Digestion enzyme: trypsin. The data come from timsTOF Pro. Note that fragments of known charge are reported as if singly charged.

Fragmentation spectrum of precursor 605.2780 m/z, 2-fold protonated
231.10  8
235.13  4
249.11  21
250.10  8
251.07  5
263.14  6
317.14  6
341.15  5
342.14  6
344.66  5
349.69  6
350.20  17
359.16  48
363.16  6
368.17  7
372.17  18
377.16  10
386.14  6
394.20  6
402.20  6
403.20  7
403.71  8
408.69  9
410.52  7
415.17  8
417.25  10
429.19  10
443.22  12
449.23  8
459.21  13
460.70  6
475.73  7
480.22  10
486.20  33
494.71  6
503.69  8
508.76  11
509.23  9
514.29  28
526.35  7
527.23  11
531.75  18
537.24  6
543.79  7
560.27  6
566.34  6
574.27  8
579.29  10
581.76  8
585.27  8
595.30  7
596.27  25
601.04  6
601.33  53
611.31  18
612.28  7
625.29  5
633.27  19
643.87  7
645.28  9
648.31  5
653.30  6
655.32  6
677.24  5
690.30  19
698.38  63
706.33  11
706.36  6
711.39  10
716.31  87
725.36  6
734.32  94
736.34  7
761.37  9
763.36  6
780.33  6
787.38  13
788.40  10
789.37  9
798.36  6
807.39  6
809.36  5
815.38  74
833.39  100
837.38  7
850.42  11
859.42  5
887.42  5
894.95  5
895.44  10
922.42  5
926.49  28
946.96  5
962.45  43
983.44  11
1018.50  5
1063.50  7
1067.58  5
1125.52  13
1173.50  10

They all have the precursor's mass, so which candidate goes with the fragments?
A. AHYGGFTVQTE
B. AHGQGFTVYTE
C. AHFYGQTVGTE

Result: A, AHYGGFTVQTE. How many b and y ions match? 10 for A, 3 for B and 2 for C.

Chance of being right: 0.99
Fragment annotation: 231.10 = y(2)-18 | 249.11 = y(2) | 317.14 = b(6)^2 | 359.16 = y(3)-18 | 363.16 = int GGFT | 372.17 = b(3) | 377.16 = y(3) | 415.17 = int HYGG | 429.19 = b(4) | 459.21 = y(4)-17 | 486.20 = b(5) | 531.75 = b(10)^2 | 596.27 = precursor-18^2 | 633.27 = b(6) | 706.33 = y(6)-18 | 716.31 = b(7)-18 | 734.32 = b(7) | 763.36 = y(7)-18 | 815.38 = b(8)-18 | 833.39 = b(8) | 983.44 = y(9)-18